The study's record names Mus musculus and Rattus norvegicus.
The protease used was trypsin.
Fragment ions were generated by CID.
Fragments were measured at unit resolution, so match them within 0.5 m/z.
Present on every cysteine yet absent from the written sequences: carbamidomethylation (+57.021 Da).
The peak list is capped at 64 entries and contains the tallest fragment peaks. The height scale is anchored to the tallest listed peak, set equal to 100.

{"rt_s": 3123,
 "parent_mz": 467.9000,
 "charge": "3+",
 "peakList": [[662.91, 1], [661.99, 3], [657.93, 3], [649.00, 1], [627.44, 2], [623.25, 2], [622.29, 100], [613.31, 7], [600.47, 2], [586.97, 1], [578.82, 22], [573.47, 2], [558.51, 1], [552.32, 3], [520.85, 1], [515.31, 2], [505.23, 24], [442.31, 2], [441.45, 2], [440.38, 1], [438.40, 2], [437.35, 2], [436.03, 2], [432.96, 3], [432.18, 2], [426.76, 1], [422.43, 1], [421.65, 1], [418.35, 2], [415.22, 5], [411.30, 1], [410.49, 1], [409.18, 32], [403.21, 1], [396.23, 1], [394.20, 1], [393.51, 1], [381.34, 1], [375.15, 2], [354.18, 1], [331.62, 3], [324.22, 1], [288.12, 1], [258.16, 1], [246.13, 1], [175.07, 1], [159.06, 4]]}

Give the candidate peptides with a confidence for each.
SASFAFEFPKDR (confident)

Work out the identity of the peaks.
| m/z | ion |
|---|---|
| 505.23 | y8++ |
| 578.82 | y9++ |
| 622.29 | y10++ |
| 415.22 | y10+++ |
| 657.93 | y11++ |
| 159.06 | b2+ |
| 613.31 | y10-H2O++ |
| 375.15 | b4-H2O+ |

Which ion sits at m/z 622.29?
mz=622.29; ion=y10++; description=the last 10 residues (SFAFEFPKDR), charge 2+